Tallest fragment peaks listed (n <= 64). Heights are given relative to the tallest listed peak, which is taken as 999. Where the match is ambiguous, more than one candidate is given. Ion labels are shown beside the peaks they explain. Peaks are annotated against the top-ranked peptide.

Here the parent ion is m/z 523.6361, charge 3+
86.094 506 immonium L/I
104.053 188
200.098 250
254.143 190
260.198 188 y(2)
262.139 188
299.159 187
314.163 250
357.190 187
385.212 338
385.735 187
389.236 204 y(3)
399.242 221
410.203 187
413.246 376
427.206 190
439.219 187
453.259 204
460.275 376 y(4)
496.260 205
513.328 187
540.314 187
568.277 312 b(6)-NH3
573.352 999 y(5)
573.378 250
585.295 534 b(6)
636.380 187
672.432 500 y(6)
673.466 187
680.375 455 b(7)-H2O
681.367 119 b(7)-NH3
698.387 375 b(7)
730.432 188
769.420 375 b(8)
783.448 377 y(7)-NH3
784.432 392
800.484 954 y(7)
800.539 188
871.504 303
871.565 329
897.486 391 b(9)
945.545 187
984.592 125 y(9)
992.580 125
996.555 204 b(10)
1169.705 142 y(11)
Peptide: LASQANIAQVLAELK
Confidence: 99%
Calculated mass: 1567.8934 Da; Mass error: -4.4 ppm; Intensity explained: 53%; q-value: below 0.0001; Observed mass: 1567.886 Da

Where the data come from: Material from Homo sapiens was analysed. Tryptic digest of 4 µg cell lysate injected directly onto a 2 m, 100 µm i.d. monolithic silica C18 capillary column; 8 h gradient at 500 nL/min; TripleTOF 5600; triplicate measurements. Sample details: strain: induced pluripotent stem cell line 606A1, passage 46; material: cell lysate. Proteins were subjected to digestion with trypsin. The mass spectrometer used for acquisition was TripleTOF 5600.